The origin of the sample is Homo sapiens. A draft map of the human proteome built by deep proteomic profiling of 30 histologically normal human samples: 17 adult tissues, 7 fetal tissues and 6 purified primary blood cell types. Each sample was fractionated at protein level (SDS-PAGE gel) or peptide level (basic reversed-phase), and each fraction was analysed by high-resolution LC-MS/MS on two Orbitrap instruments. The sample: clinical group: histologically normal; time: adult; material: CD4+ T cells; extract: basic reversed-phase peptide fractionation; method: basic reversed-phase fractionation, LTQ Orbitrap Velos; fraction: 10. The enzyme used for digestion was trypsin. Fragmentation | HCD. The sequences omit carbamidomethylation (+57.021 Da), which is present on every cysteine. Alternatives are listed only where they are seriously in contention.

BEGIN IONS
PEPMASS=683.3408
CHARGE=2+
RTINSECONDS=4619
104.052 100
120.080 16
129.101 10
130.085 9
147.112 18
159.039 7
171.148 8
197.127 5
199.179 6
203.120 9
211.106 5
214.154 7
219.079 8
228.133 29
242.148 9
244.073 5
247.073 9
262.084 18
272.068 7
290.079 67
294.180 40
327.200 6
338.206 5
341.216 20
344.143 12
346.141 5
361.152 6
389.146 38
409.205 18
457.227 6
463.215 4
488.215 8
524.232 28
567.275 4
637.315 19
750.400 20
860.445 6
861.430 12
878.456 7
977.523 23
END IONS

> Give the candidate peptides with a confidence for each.
[Carbamyl]-DMVVQLIDDFK, confident

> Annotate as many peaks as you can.
m/z 147.112: y1 +K
m/z 294.180: y2 +F
m/z 409.205: y3 +D
m/z 524.232: y4 +D
m/z 637.315: y5 +I
m/z 750.400: y6 +L
m/z 878.456: y7 +Q
m/z 977.523: y8 +V
m/z 159.039: b1 +[Carbamyl]-D
m/z 290.079: b2 +M
m/z 389.146: b3 +V
m/z 488.215: b4 +V
m/z 129.101: y1-H2O
m/z 130.085: y1-NH3
m/z 860.445: y7-H2O
m/z 861.430: y7-NH3
m/z 272.068: b2-H2O
m/z 262.084: a2
m/z 361.152: a3
m/z 214.154: internal-QL-CO
m/z 228.133: internal-VQ
m/z 242.148: internal-QL
m/z 327.200: internal-VVQ
m/z 341.216: internal-VQL
m/z 344.143: internal-IDD
m/z 457.227: internal-LIDD
m/z 104.052: Imm-M
m/z 120.080: Imm-F

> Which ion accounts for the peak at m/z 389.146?
The signal at m/z 389.146 corresponds to b3, namely the first 3 residues (DMV), charge 1+.

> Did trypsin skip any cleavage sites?
None were missed.